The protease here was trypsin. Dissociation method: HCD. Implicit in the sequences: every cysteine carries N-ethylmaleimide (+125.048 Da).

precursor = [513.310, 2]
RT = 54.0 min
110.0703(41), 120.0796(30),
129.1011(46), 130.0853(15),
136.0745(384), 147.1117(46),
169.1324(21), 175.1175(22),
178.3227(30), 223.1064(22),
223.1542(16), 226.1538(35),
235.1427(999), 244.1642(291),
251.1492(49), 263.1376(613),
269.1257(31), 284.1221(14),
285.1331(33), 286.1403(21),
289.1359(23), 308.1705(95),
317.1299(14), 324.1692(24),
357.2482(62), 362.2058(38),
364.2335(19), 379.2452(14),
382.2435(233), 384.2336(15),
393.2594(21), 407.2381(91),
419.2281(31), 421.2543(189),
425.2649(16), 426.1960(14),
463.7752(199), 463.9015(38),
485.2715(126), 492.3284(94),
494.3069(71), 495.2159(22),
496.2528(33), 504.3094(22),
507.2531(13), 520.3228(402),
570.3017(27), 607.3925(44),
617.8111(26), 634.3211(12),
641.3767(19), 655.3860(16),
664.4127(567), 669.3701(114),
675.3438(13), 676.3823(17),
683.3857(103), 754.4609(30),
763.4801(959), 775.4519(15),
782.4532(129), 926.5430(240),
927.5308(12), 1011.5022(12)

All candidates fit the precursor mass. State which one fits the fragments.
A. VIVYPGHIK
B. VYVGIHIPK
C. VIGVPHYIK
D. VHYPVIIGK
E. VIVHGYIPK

Answer B: VYVGIHIPK.

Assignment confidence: secure
Labelled peaks: 147.11 y1 +K, 244.16 y2 +P, 357.25 y3 +I, 494.31 y4 +H, 607.39 y5 +I, 664.41 y6 +G, 763.48 y7 +V, 382.24 y7++, 926.54 y8 +Y, 463.78 y8++, 263.14 b2 +VY, 362.21 b3 +V, 419.23 b4 +G, 669.37 b6 +IH, 782.45 b7 +I, 129.10 y1-H2O, 130.09 y1-NH3, 226.15 y2-H2O, 235.14 a2, 641.38 a6, 754.46 a7, 223.15 internal IH-CO, 251.15 internal IH, 308.17 internal GIH, 364.23 internal IHI, 407.24 internal VGIH, 421.25 internal GIHI, 110.07 Imm-H, 136.07 Imm-Y